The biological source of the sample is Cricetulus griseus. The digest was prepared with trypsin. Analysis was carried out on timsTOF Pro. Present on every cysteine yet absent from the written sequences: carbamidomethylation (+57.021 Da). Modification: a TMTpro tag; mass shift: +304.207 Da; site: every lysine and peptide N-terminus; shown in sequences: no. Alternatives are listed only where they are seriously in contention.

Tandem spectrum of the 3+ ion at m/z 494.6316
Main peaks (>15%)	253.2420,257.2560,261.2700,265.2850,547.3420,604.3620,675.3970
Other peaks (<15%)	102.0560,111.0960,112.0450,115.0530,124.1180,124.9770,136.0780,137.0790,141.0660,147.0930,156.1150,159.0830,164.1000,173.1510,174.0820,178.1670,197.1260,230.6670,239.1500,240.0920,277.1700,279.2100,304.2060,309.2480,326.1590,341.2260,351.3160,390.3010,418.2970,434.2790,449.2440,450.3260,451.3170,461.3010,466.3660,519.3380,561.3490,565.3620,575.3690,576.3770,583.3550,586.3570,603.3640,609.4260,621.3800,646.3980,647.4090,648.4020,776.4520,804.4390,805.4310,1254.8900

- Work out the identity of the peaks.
  b3 (604.3620) | b4 (675.3970) | b2 (547.3420) | b1 (418.2970) | y2 (565.3620) | a1 (390.3010) | immonium E (102.0560) | y1 (451.3170) | b5 (804.4390) | a2 (519.3380) | b3-H2O (586.3570)

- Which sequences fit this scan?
  LEGAEINK
Reliability: very strong, 99%
Close rivals: none

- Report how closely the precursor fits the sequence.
  The computed m/z is 494.6322; the error is therefore -1.1 ppm.

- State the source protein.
  Kinesin-like protein (Kif2a, A0A8C2LI09), residues 475 to 482 (shared; other genes: 2).